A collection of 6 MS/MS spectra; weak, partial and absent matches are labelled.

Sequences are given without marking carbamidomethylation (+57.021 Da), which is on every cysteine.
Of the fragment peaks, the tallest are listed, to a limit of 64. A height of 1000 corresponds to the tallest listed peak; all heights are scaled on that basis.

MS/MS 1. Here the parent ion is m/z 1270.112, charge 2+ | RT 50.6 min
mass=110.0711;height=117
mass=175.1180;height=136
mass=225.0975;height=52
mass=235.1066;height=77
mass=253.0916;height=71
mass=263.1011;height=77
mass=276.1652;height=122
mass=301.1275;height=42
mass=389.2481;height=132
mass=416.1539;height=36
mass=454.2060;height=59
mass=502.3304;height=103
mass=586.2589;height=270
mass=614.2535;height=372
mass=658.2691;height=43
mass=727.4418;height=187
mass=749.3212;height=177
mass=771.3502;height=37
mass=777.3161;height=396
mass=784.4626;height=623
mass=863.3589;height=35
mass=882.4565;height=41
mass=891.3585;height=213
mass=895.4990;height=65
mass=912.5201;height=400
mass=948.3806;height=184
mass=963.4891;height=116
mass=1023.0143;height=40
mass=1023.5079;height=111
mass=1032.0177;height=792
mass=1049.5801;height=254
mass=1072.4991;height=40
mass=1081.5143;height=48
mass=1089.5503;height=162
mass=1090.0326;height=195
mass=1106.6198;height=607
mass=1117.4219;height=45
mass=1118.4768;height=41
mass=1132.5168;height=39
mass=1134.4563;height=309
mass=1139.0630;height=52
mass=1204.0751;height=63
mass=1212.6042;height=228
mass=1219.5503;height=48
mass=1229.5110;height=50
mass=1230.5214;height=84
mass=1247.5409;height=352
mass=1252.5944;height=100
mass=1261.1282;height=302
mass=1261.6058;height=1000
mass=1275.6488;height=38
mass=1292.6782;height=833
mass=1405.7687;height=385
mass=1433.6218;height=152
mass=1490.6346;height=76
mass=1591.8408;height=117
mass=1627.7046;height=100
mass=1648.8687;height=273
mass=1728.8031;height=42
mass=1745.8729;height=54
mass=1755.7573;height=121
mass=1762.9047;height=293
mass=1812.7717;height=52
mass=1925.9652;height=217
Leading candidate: DFVDHYNGWIWGHQGPQLLTR
Confidence: confident
Peaks accounted for: immonium H (110.0711), y(1) (175.1180), internal DH-CO (225.0975), a(2) (235.1066), internal DH (253.0916), b(2) (263.1011), y(2) (276.1652), internal HY (301.1275), y(3) (389.2481), internal DHY (416.1539), y(4) (502.3304), a(5) (586.2589), b(5) (614.2535), y(6) (727.4418), a(6) (749.3212), b(6) (777.3161), y(7) (784.4626), a(7) (863.3589), b(7) (891.3585), y(8)-NH3 (895.4990), y(8) (912.5201), b(8) (948.3806), y(16)^2+ (963.4891), y(17)-H2O^2+ (1023.0143), y(17)-NH3^2+ (1023.5079), y(17)^2+ (1032.0177), y(9) (1049.5801), b(9)-NH3 (1117.4219), b(9) (1134.4563), y(19)^2+ (1139.0630), y(20)-NH3^2+ (1204.0751), y(20)^2+ (1212.6042), a(10) (1219.5503), b(10)-NH3 (1230.5214), b(10) (1247.5409), precursor-NH3^2+ (1261.6058), y(11)-NH3 (1275.6488), y(11) (1292.6782), y(12) (1405.7687), b(11) (1433.6218), b(12) (1490.6346), y(13) (1591.8408), b(13) (1627.7046), y(14) (1648.8687), y(15)-NH3 (1745.8729), b(14) (1755.7573), y(15) (1762.9047), b(15) (1812.7717), y(16) (1925.9652)

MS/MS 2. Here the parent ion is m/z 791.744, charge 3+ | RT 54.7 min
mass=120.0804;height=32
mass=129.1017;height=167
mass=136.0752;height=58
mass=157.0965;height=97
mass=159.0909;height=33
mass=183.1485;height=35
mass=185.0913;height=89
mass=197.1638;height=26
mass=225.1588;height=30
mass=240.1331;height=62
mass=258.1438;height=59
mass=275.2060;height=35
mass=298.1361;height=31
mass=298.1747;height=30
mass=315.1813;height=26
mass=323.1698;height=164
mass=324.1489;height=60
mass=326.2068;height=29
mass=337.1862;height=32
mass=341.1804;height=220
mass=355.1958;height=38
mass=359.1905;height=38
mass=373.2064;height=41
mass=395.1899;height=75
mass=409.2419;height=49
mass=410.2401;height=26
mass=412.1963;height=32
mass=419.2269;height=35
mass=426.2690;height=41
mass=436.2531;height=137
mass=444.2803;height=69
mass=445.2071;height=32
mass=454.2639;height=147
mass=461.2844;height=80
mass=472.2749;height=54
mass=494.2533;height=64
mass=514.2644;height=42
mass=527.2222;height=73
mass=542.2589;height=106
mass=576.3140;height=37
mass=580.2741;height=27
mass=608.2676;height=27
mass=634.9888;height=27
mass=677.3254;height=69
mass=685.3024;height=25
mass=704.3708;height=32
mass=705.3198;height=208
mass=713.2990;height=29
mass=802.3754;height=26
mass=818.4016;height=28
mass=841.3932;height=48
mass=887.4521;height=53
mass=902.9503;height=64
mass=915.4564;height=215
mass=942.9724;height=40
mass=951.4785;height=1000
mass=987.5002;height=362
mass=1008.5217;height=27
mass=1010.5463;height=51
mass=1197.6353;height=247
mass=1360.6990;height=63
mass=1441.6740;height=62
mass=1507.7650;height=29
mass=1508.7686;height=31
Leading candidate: GVTTLPPEAFYPIPWQDWKK
Confidence: confident
Peaks accounted for: immonium F (120.0804), a(2) (129.1017), immonium Y (136.0752), b(2) (157.0965), immonium W (159.0909), b(3)-H2O (240.1331), b(3) (258.1438), y(2) (275.2060), internal PEA (298.1361), internal WK (315.1813), b(4)-H2O (341.1804), b(4) (359.1905), internal PPEA (395.1899), internal TLPP (409.2419), internal PWQ (412.1963), a(5) (444.2803), internal PEAF (445.2071), b(5)-H2O (454.2639), y(3) (461.2844), b(5) (472.2749), y(7)^2+ (494.2533), internal PWQD (527.2222), internal PPEAF (542.2589), y(4) (576.3140), internal PEAFY (608.2676), y(5) (704.3708), internal PPEAFY (705.3198), internal PWQDW (713.2990), internal PWQDWK (841.3932), y(14)^2+ (902.9503), y(15)-NH3^2+ (942.9724), y(15)^2+ (951.4785), y(7) (987.5002), y(9) (1197.6353), y(10) (1360.6990), y(11) (1507.7650), y(11) 13C (1508.7686)

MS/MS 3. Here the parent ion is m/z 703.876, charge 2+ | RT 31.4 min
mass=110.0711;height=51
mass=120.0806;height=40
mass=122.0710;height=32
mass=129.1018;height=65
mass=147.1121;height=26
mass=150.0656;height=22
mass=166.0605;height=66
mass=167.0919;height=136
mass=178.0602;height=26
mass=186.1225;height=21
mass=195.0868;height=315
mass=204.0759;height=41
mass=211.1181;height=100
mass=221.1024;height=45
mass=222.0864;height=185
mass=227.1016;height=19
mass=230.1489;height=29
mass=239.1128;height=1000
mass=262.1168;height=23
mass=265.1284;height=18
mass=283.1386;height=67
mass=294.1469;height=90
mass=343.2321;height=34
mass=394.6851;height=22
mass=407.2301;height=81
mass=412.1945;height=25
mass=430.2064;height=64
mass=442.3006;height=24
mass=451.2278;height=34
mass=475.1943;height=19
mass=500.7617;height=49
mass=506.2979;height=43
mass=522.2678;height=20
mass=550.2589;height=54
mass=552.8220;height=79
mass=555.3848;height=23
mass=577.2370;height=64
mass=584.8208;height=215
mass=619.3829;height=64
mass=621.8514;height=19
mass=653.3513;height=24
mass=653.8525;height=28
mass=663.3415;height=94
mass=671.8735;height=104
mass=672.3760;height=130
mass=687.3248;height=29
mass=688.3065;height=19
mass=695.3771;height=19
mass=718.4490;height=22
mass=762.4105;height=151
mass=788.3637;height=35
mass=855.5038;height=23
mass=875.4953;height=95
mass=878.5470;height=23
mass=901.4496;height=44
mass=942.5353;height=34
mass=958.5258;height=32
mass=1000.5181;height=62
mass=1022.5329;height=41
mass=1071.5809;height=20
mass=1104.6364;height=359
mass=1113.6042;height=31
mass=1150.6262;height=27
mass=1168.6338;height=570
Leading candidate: THPESHVLVLM[Oxidation]K
Confidence: confident
Peaks accounted for: immonium H (110.0711), y(1)-H2O (129.1018), y(1) (147.1121), a(2) (211.1181), b(2)-H2O (221.1024), internal PE (227.1016), y(2)-CH4SO (230.1489), b(2) (239.1128), y(2) (294.1469), y(3)-CH4SO (343.2321), b(7)^2+ (394.6851), y(3) (407.2301), y(4)-CH4SO (442.3006), b(8)^2+ (451.2278), b(9)^2+ (500.7617), y(4) (506.2979), internal PESHV (550.2589), y(10)-CH4SO^2+ (552.8220), y(5)-CH4SO (555.3848), y(10)^2+ (584.8208), y(5) (619.3829), y(11)^2+ (653.3513), y(11)^2+ 13C (653.8525), internal PESHVL (663.3415), precursor-CH4SO^2+ (671.8735), precursor-CH4SO^2+ 13C (672.3760), y(6) (718.4490), b(7) (788.3637), y(7) (855.5038), y(8)-CH4SO (878.5470), b(8) (901.4496), y(8) (942.5353), b(9) (1000.5181), y(9) (1071.5809), y(10)-CH4SO (1104.6364), b(10) (1113.6042), y(10)-H2O (1150.6262), y(10) (1168.6338)

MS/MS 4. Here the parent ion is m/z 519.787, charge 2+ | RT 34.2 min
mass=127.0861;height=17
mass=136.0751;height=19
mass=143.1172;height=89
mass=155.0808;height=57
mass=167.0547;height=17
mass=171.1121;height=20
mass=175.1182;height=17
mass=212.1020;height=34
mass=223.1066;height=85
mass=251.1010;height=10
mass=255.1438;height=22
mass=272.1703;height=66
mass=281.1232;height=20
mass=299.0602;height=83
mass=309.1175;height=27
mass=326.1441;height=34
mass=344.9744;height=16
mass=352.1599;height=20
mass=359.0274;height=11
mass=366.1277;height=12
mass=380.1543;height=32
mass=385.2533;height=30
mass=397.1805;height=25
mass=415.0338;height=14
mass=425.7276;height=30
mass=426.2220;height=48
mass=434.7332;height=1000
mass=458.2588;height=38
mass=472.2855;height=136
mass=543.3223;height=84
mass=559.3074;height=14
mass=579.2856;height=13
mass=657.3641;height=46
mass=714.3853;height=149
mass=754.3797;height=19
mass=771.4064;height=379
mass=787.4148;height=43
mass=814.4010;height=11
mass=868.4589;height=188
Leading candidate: GLPGGNASLPR
Confidence: confident
Peaks accounted for: internal PG-CO (127.0861), a(2) (143.1172), internal PG (155.0808), b(2) (171.1121), y(1) (175.1182), internal PGG (212.1020), y(2)-NH3 (255.1438), y(2) (272.1703), internal PGGN (326.1441), y(3) (385.2533), internal PGGNA (397.1805), y(9)-H2O^2+ (425.7276), y(9)-NH3^2+ (426.2220), y(9)^2+ (434.7332), y(4) (472.2855), y(5) (543.3223), y(6) (657.3641), y(7) (714.3853), y(8)-NH3 (754.3797), y(8) (771.4064), y(9) (868.4589)

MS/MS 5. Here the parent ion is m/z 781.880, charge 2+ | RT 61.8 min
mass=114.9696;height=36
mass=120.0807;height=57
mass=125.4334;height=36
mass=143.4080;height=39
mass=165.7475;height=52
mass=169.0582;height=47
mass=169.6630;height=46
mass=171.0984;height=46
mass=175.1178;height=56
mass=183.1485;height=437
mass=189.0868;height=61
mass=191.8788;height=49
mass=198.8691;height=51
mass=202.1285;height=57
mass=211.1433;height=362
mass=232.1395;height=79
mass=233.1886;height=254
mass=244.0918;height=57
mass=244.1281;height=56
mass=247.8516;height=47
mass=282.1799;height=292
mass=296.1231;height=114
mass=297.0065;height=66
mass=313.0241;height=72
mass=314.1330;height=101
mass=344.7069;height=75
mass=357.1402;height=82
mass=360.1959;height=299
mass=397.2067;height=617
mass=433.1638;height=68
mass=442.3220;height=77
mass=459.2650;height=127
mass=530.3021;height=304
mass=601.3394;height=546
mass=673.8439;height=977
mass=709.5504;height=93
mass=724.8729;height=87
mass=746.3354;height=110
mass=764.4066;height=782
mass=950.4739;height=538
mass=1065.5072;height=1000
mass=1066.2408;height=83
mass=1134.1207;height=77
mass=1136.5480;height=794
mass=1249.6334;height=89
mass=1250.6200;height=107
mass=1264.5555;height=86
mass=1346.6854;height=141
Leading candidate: DTPLADWYAAVQGR
Confidence: confident
Peaks accounted for: y(1) (175.1178), internal PL-CO (183.1485), a(2) (189.0868), internal PL (211.1433), y(2) (232.1395), internal PLA (282.1799), b(3)-H2O (296.1231), b(3) (314.1330), y(3) (360.1959), internal PLAD (397.2067), y(4) (459.2650), y(5) (530.3021), y(6) (601.3394), y(12)^2+ (673.8439), y(7) (764.4066), y(8) (950.4739), y(9) (1065.5072), y(10) (1136.5480), y(11) (1249.6334), y(12) (1346.6854)

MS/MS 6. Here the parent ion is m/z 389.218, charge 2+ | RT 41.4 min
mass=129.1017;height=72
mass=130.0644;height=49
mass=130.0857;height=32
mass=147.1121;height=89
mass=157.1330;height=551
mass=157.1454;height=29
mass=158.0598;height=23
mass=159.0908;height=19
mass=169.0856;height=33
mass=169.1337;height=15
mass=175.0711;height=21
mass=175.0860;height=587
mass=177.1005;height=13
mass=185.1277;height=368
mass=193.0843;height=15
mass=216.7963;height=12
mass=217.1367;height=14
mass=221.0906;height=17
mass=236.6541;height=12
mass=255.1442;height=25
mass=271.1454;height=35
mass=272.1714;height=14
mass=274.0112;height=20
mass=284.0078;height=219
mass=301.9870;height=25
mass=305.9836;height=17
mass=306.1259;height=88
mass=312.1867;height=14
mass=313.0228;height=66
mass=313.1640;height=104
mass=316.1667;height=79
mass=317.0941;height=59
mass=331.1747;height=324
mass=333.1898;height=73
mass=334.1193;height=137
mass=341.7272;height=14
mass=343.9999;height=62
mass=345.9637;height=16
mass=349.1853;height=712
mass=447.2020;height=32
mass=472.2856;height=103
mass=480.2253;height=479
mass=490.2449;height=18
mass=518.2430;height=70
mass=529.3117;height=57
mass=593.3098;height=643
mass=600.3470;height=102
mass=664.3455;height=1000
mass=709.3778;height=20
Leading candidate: IALM[Oxidation]WK
Confidence: likely
Next best: IALMW[Oxidation]K [unlikely]
Peaks accounted for, taking the likeliest candidate: y(1)-H2O (129.1017), y(1)-NH3 (130.0857), y(1) (147.1121), a(2) (157.1330), immonium W (159.0908), b(2) (185.1277), internal M[Oxidation]W-CO (306.1259), y(2)-NH3 (316.1667), y(2) (333.1898), internal M[Oxidation]W (334.1193), internal LM[Oxidation]W (447.2020), y(3) (480.2253), internal ALM[Oxidation]W (518.2430), y(4)-CH4SO (529.3117), y(4) (593.3098), y(5)-CH4SO (600.3470), y(5) (664.3455)

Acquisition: The sample is from Homo sapiens. Enzyme: trypsin. Fragmentation type: HCD.